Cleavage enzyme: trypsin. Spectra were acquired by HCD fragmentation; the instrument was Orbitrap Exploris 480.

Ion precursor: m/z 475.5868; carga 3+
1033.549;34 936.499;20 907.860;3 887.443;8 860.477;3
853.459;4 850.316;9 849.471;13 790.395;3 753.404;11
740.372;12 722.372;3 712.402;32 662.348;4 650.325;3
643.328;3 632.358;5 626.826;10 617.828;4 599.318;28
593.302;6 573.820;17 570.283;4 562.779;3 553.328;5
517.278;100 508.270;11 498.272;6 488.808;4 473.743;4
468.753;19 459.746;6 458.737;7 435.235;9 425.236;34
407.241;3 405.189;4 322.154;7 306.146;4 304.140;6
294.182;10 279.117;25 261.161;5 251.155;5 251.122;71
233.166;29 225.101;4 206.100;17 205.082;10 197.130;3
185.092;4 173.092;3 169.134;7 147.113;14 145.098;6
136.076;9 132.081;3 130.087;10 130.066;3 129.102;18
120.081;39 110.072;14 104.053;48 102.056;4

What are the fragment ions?
104.053: imm M
110.072: imm H
120.081: imm F
129.102: y1-H2O+
130.087: y1-NH3+
147.113: y1+
185.092: internal PS
225.101: internal SH
233.166: internal FI-CO
251.122: a2+
261.161: internal FI
279.117: b2+
294.182: y2+
304.140: internal PSH-H2O
306.146: internal TGF
322.154: internal PSH
425.236: y7++
435.235: internal IPSH
459.746: y8-H2O++
468.753: y8++
498.272: y4+
508.270: y9-H2O++
517.278: y9++
573.820: y10++
593.302: internal PSHITG
599.318: y5+
712.402: y6+
849.471: y7+
936.499: y8+
1033.549: y9+

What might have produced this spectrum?
MFIPSHITGFFK
How sure: 0.99
Lower-ranked matches: none found

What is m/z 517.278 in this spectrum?
The identity of the m/z 517.278 peak is y9++: the last 9 residues (PSHITGFFK), charge 2+.

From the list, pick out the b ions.
b2.

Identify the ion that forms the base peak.
The identity of the m/z 517.278 peak is y9++: the last 9 residues (PSHITGFFK), charge 2+.